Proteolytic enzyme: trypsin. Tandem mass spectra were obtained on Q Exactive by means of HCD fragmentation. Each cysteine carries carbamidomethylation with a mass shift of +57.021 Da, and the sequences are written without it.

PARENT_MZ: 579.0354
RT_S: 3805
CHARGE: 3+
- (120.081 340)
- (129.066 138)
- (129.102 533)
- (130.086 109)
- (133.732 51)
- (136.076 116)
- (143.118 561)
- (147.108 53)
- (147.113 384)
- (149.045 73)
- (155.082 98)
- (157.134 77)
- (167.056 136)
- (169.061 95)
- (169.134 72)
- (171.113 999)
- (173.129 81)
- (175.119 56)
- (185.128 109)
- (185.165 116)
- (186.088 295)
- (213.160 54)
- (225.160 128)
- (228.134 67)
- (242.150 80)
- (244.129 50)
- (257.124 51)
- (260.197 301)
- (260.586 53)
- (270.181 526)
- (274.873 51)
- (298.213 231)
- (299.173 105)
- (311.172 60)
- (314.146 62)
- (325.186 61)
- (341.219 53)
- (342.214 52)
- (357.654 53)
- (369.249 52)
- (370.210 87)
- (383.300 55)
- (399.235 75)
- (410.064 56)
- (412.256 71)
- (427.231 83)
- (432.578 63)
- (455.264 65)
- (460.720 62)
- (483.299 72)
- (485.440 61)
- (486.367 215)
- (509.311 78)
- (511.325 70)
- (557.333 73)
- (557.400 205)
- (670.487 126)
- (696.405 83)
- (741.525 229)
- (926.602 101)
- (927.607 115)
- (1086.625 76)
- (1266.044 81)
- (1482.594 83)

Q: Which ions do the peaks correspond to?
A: 171.113 is b2 | 143.118 is a2 | 129.102 is y1-H2O | 270.181 is b3 | 147.113 is y1 | 260.197 is y2 | 186.088 is int. GQ | 298.213 is int. LAL | 741.525 is y7 | 486.367 is y4 | 557.400 is y5 | 129.066 is int. GA | 670.487 is y6 | 185.165 is int. VI-CO | 927.607 is y9 isotope | 185.128 is int. AL | 130.086 is y1-NH3 | 299.173 is int. IGQ | 926.602 is y9 | 370.210 is int. IGQA | 696.405 is b9 | 242.150 is int. IGA | 157.134 is int. AL-CO | 511.325 is b6 | 228.134 is int. GGI | 213.160 is int. VI | 341.219 is int. AVIG | 369.249 is int. ALAL | 257.124 is int. GQA

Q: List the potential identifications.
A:
  VAVIGAAGGIGQALALLLK (prob. 99%)

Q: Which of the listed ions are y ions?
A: y1, y2, y4, y5, y6, y7 and y9.